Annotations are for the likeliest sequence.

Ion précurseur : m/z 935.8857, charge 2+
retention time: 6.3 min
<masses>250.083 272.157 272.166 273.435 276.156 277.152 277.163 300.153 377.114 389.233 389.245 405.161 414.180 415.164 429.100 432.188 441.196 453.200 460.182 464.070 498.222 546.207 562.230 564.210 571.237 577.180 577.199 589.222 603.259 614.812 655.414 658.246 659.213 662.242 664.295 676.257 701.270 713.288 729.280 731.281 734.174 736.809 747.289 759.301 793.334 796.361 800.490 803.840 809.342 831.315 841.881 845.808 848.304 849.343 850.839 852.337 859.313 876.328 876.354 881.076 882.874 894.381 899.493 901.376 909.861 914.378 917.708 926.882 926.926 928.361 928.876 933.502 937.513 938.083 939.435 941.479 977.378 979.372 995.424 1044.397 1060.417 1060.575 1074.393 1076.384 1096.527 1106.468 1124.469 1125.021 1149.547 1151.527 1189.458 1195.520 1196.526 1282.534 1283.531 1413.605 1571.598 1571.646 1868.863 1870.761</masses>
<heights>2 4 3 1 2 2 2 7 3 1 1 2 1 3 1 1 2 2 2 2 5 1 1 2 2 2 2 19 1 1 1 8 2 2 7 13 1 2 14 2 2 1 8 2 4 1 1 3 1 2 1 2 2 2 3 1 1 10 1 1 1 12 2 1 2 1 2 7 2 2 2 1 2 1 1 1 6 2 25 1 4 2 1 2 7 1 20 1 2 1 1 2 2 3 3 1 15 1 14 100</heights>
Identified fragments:
276.16  y2 +EK
389.25  y3 +I
664.30  y5 +DC[Carbamidomethyl]
793.33  y6 +E
894.38  y7 +T
995.42  y8 +T
498.22  y8^2+
1124.47  y9 +E
1195.52  y10 +A
1282.53  y11 +S
1571.60  y13 +C[Carbamidomethyl]E
850.84  y14^2+ +E
300.15  b2 +[Carbamidomethyl]-IE
460.18  b3 +C[Carbamidomethyl]
589.22  b4 +E
676.26  b5 +S
747.29  b6 +A
876.33  b7 +E
977.38  b8 +T
876.35  y7-H2O
1106.47  y9-H2O
658.25  b5-H2O
729.28  b6-H2O
1060.42  b9-H2O
1189.46  b10-H2O
272.16  a2
432.19  a3
926.88  prec-H2O^2+
1870.76  prec
1196.53  y10 isotope
1283.53  y11 isotope
ID: [Carbamidomethyl]-IEC[Carbamidomethyl]ESAETTEDC[Carbamidomethyl]IEK - good, 85%
Molecular formula: C73H119N19O34S2 | Calculated mass: 1869.7608 Da | Intensity explained: 70% | Bonds covered: 12 of 14 | Residues the ladder does not order: D11-C12, E14-K15

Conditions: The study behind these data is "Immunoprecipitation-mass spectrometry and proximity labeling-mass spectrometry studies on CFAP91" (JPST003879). The specimen is from Mus musculus. For digestion, trypsin was used.